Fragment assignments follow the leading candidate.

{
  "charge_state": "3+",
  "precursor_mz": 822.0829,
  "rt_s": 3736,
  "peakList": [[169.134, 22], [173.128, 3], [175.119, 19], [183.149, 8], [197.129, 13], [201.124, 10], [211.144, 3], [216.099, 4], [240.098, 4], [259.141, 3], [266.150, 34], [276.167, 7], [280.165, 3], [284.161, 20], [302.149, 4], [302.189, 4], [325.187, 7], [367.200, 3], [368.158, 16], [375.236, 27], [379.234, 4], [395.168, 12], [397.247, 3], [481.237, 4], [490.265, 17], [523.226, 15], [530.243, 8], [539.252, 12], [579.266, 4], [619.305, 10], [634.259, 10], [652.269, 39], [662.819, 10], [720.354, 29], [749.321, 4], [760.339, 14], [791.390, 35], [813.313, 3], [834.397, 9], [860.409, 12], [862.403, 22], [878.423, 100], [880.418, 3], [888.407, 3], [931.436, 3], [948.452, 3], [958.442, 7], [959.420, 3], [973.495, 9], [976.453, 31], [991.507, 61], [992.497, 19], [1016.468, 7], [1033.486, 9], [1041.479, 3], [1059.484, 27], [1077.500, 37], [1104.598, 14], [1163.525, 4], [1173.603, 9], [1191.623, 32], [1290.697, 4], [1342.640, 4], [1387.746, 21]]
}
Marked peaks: y1 +R (175.119), y2 +T (276.167), y3 +V (375.236), y4 +D (490.265), y5 +E (619.305), y6 +T (720.354), y7 +A (791.390), y8 +S (878.423), y9 +L (991.507), y10 +L (1104.598), y11 +S (1191.623), y12 +V (1290.697), y13 +P (1387.746), b3 +(+57.02)-EAH (395.168), b4 +Q (523.226), b5 +E (652.269), b6 +P (749.321), b7 +L (862.403), b8 +N (976.453), b9 +T (1077.500), b9^2+ (539.252), y2-NH3 (259.141), y8-H2O (860.409), y9-H2O (973.495), y11-H2O (1173.603), b2-H2O (240.098), b5-H2O (634.259), b8-H2O (958.442), b8-NH3 (959.420), b9-H2O (1059.484), b9-H2O^2+ (530.243), b10-NH3^2+ (579.266), b12-H2O (1342.640), a8 (948.452), int PV-CO (169.134), int SL-CO (173.128), int PL-CO (183.149), int PV (197.129), int SL (201.124), int PL (211.144), int NT (216.099), int PVS-H2O (266.150), int PVS (284.161), int PLN (325.187), int PVSL (397.247)
Candidate: (+57.02)-EAHQEPLNTPVSLLSATEDVTR
P(correct): 50%
Other possibilities: E(+57.02)AHQEPLNTPVSLLSATEDVTR (15%); EAH(+57.02)QEPLNTPVSLLSATEDVTR (10%); something else (25%)
These differ only in where the modification sits.

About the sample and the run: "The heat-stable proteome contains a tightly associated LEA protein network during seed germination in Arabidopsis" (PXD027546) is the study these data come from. The origin of the sample is Arabidopsis thaliana. The study follows Arabidopsis seed germination over 72 hours, from dry seed through 24, 36, 48, 60 and 72 hours after imbibition. It focuses on the heat-stable proteome, including late embryogenesis abundant proteins, alongside primary metabolites. Three biological replicates per time point were used for proteomics. Sample conditions: strain: Col-0; genotype: wild type; extract: heat-stable protein fraction. Enzyme: trypsin. Instrument: Q Exactive HF; fragmentation: HCD.